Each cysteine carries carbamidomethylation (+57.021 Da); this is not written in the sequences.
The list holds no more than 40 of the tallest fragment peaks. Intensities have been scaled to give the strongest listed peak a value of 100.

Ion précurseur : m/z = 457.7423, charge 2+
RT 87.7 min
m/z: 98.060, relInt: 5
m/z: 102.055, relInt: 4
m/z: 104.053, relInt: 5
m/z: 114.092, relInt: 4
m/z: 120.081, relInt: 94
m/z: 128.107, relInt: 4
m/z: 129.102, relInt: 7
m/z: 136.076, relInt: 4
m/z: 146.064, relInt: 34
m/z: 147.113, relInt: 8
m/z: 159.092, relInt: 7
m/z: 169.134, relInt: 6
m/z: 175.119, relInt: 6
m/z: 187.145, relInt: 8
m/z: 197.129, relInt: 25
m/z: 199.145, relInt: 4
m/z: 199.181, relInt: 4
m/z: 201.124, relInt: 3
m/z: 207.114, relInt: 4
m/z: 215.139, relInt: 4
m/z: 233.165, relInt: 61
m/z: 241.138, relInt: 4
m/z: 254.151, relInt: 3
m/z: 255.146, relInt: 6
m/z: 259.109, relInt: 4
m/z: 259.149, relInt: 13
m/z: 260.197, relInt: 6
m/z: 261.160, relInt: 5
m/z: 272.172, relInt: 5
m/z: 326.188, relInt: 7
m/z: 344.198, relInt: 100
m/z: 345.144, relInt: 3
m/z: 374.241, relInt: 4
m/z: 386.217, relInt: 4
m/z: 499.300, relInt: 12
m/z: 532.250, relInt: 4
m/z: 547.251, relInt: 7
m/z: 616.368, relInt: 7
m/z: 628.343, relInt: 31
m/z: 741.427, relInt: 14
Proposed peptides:
1. (ac)-MLEINPR (strong, 90%)
Elemental formula: C39H67N11O12S
Precursor error: +1.0 ppm
Matched intensity: 25%
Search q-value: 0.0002
Protein match: Endoplasmin-like protein (101743498, H9U396)
Protein positions: 686-692
Measured neutral mass: 913.470 Da
Residues the ladder does not order: none
Marked peaks: imm. E (102.055) | imm. M (104.053) | a1 (146.064) | y1 (175.119) | y2-NH3 (255.146) | a2 (259.149) | y2 (272.172) | y3 (386.217) | y4 (499.300) | y5 (628.343) | y6 (741.427)

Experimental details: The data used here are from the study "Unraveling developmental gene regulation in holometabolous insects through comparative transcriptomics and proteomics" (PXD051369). Origin (species): Bombyx mori. Experimental condition: material: whole animal; time: pupa, day 3 post-pupation; stage: pupa. Protease for the digest: trypsin. The peptide ions were fragmented by HCD; the mass spectrometer was Orbitrap Exploris 480.